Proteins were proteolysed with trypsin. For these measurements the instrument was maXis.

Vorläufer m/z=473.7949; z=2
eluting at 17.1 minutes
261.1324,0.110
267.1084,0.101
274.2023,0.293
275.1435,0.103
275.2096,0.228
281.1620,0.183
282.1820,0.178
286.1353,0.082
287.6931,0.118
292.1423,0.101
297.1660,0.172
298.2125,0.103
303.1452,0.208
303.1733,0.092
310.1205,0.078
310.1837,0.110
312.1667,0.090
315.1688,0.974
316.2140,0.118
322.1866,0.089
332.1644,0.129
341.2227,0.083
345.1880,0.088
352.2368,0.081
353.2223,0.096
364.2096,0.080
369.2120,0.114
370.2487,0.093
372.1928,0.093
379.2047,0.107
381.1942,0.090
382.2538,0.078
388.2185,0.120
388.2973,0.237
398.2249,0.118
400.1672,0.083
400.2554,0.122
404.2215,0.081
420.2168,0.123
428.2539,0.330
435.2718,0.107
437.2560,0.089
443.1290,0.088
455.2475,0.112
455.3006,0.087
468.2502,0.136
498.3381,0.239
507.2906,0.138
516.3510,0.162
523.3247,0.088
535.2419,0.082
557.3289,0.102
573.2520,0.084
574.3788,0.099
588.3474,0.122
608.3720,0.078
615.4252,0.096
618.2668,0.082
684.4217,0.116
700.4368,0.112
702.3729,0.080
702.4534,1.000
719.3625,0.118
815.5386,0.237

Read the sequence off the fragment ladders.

Charge 2+ and m/z 473.7949 put the neutral mass of the precursor at 945.575 Da.

y series, C-terminal end first, starting from the mass of water plus a proton (19.018):
y2 275.2096: +256.1918 = a gap consistent with K + K
y3 388.2973: +113.0877 = L/I
y4 516.3510: +128.0537 = Q
y5 615.4252: +99.0742 = V
y6 702.4534: +87.0282 = S
y7 815.5386: +113.0852 = L/I
End of the y ladder to MH+: 131.04 = M

Partial sequence: MLSVQL[256.1918 Da]. I and L are not distinguished.

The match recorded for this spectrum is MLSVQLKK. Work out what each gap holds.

256.1918: KK, 256.190 by calculation
Whole peptide: calculated 945.568 Da, measured 945.575.

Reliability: 0.99
Annotation: y2 at 275.21 | y3 at 388.30 | y4 at 516.35 | y5 at 615.43 | y6 at 702.45 | y7 at 815.54 | b3 at 332.16 | y4-H2O at 498.34 | int(SVQ) at 315.17 | int(VQL) at 341.22 | int(QLK) at 370.25 | int(LSVQ) at 428.25